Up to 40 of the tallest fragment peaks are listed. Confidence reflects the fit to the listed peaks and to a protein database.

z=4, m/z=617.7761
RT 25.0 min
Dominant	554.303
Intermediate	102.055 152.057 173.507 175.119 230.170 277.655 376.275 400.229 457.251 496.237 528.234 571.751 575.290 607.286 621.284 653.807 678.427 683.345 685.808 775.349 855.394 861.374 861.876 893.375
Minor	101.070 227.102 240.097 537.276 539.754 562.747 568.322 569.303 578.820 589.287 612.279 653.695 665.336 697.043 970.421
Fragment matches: y_1 at 175.119 | y_3 at 400.229 | y_4 at 457.251 | y_5 at 554.303 | y_5(2+) at 277.655 | y_6 at 683.345 | y_8 at 855.394 | y_9 at 970.421 | b_6(2+) at 528.234 | b_7(2+) at 571.751 | b_8(2+) at 621.284 | b_9(2+) at 685.808 | b_13(2+) at 893.375 | y_5-NH3 at 537.276 | y_6-H2O at 665.336 | b_7-H2O(2+) at 562.747 | b_8-H2O(2+) at 612.279 | int. EP at 227.102 | immonium Q at 101.070 | immonium E at 102.055 | whole tag at 230.170
Leading candidate: [+229.1629]-M[+15.9949]REDYDSVEQDGDEPGPQR
Reliability: confident, 99%
Also possible: none close
Elemental formula: C97[13C]4H155N28[15N]O41S
Precursor error: -0.3 ppm
Cleavages seen: 11 of 18
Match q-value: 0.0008
From protein: RNA-binding protein 8A (RBM8A, Q9Y5S9)
Location: 50-68

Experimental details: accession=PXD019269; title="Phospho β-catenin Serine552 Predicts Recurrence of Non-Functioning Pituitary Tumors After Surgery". Organism(s): Homo sapiens. Recorded for this sample: material: pituitary tumour tissue; clinical group: non-functioning pituitary tumour; extract: TiO2 phosphopeptide enrichment; tmt channels: non-invasive/non-recurrent (126), invasive (127, 129), recurrent (130); fraction: bRPLC fraction 2. Cleaved with trypsin. Tandem mass spectra were obtained on LTQ Orbitrap by means of HCD fragmentation.